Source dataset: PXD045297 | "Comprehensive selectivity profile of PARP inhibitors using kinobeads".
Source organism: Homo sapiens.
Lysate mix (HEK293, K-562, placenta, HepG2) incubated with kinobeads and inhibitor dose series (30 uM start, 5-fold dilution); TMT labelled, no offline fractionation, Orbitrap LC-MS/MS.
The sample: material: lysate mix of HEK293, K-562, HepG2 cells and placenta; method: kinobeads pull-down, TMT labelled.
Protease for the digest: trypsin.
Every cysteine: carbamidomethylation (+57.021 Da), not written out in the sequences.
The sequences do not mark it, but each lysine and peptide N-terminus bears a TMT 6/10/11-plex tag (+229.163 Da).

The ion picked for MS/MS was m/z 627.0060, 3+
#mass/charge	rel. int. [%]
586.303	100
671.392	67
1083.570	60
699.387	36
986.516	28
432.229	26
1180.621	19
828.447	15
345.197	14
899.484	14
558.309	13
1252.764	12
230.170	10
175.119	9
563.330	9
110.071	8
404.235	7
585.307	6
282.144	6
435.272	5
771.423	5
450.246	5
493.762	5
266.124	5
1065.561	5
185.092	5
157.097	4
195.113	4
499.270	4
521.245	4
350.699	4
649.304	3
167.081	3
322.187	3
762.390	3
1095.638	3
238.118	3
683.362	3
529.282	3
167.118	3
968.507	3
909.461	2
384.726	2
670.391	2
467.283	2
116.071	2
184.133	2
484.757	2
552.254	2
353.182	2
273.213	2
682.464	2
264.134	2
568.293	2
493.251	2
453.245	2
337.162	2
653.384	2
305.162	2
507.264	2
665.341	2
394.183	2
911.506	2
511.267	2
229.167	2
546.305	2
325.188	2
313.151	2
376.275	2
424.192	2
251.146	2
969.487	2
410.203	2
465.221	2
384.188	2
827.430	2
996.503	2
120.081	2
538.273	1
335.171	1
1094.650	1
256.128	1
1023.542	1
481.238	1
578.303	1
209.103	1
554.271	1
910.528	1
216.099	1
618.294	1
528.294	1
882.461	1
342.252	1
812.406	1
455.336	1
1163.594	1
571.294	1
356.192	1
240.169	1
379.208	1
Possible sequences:
  DSPGIPPSAGAHQLFR - firm, 99%
Mods: only the fixed ones; Calculated monoisotopic mass: 1877.9951 Da; Share of listed intensity explained: 85%; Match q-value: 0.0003; Residues whose order the peaks leave open: none
Marked peaks:
m/z 110.071: imm. H
m/z 120.081: imm. F
m/z 157.097: internal SP-CO
m/z 167.081: internal SP-H2O
m/z 167.118: internal PP-CO
m/z 175.119: y1
m/z 185.092: internal SP
m/z 195.113: internal PP
m/z 209.103: internal AH
m/z 216.099: internal SAG
m/z 230.170: cleaved tag
m/z 238.118: internal PSA-H2O
m/z 256.128: internal PSA
m/z 264.134: internal PPS-H2O
m/z 266.124: internal HQ
m/z 282.144: internal PPS
m/z 305.162: y2-NH3
m/z 313.151: internal PSAG
m/z 322.187: y2
m/z 337.162: internal AHQ
m/z 345.197: b1
m/z 350.699: y5²⁺
m/z 353.182: internal PPSA
m/z 379.208: internal HQL
m/z 384.188: internal PSAGA
m/z 394.183: internal GAHQ
m/z 404.235: a2
m/z 410.203: internal PPSAG
m/z 432.229: b2
m/z 435.272: y3
m/z 450.246: y8²⁺
m/z 481.238: internal PPSAGA
m/z 484.757: y9-H2O²⁺
m/z 493.762: y9²⁺
m/z 511.267: b3-H2O
m/z 521.245: internal PSAGAH
m/z 529.282: b3
m/z 546.305: y4-NH3
m/z 558.309: a4
m/z 563.330: y4
m/z 568.293: b4-H2O
m/z 586.303: b4
m/z 671.392: a5
m/z 683.362: y5-NH3
m/z 699.387: b5
m/z 771.423: y6
m/z 828.447: y7
m/z 882.461: y8-NH3
m/z 899.484: y8
m/z 968.507: y9-H2O
m/z 969.487: y9-NH3
m/z 986.516: y9
m/z 1065.561: y10-H2O
m/z 1083.570: y10
m/z 1163.594: y11-NH3
m/z 1180.621: y11